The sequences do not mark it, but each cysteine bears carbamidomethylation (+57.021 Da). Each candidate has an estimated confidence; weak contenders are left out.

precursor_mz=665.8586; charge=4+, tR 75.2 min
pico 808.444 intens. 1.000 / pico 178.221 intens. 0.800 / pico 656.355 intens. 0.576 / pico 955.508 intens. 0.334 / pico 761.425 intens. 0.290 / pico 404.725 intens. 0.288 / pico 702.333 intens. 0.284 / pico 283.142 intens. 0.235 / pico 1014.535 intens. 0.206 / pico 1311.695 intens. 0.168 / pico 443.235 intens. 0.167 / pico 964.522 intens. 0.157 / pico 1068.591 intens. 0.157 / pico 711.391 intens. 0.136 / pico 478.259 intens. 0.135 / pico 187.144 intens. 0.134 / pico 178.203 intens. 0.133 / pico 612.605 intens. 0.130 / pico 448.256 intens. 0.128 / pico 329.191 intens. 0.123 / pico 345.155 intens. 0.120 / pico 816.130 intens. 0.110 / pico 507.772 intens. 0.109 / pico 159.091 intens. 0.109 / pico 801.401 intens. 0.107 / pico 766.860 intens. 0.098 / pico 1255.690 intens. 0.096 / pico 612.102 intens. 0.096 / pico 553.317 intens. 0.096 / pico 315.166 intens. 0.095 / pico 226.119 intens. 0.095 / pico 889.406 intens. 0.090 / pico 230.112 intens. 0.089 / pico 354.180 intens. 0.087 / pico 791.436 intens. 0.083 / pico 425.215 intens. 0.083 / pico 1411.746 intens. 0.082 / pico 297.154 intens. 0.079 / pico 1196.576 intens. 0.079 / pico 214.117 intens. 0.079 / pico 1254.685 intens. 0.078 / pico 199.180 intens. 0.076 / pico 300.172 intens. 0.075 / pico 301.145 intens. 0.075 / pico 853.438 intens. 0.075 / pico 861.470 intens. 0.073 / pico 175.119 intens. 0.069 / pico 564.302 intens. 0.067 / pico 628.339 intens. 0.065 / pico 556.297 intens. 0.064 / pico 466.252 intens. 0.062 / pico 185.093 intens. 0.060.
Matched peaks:
m/z 175.12: y_1
m/z 553.32: y_5
m/z 711.39: y_7
m/z 808.44: y_8
m/z 404.73: y_8²⁺
m/z 955.51: y_9
m/z 478.26: y_9²⁺
m/z 1068.59: y_10
m/z 1254.69: y_11
m/z 214.12: b_3
m/z 315.17: b_4
m/z 853.44: b_8
m/z 297.15: b_4-H2O
m/z 425.22: b_5-H2O
m/z 226.12: int PGA
m/z 230.11: int SAA
m/z 354.18: int PGAQ
m/z 159.09: imm. W
m/z 1255.69: y_11 iso1
Call: AAATQPAK(gg)SPGAQLWLFPSAAGLHR (probable)
Calculated monoisotopic mass: 2659.3983 Da
Error: +2.6 ppm
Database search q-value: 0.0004
Protein match: E3 ISG15--protein ligase HERC5 (HERC5, Q9UII4)
Protein's organism: Homo sapiens
Measured neutral mass: 2659.405 Da

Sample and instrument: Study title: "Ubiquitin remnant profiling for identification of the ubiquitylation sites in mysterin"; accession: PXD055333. The sample was obtained from Homo sapiens. Experimental condition: strain: HEK293T; material: cells; genotype: mysterin RING finger mutant (H4014N) overexpression; extract: K-ε-GG ubiquitin remnant peptide enrichment. Proteins were cut into peptides with trypsin. Setup: Orbitrap Fusion Lumos, HCD.